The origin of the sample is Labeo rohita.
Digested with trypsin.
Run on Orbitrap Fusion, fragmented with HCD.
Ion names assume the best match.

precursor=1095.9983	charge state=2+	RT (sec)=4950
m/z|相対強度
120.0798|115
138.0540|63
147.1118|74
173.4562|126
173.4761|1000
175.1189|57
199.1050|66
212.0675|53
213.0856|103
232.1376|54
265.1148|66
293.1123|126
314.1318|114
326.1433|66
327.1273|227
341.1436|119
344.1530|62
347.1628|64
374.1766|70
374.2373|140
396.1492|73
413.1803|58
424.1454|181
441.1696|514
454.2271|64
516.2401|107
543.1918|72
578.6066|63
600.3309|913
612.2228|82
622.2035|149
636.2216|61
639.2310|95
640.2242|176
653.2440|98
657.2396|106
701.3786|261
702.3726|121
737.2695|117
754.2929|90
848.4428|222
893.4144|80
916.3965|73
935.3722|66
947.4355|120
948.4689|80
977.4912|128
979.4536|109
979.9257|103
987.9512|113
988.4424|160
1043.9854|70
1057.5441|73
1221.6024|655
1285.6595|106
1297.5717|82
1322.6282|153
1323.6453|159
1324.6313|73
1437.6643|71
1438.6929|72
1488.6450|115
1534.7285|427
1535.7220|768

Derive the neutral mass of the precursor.
2189.982 Da, found by subtracting 1.00728 from the m/z and multiplying the difference by 2.

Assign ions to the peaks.
147.1118 y1 +K, 374.2373 y3 +NL, 600.3309 y5 +PE, 701.3786 y6 +T, 848.4428 y7 +F, 977.4912 y8 +E, 1221.6024 y10 +PF, 1437.6643 y12 +DT, 1534.7285 y13 +P, 987.9512 y17++, 314.1318 b3 +DTP, 543.1918 b5 +DN, 657.2396 b6 +N, 754.2929 b7 +P, 639.2310 b6-H2O, 640.2242 b6-NH3, 737.2695 b7-NH3, 326.1433 int(NNP), 327.1273 int(PDN), 341.1436 int(PEN), 441.1696 int(PDNN), 454.2271 int(PENL), 653.2440 int(PDNNPD), 120.0798 imm. F, 1535.7220 y13 isotope

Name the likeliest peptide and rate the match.
DTPDNNPDTPFEFTPENLK
Conf.: firm
Not ruled out: nothing close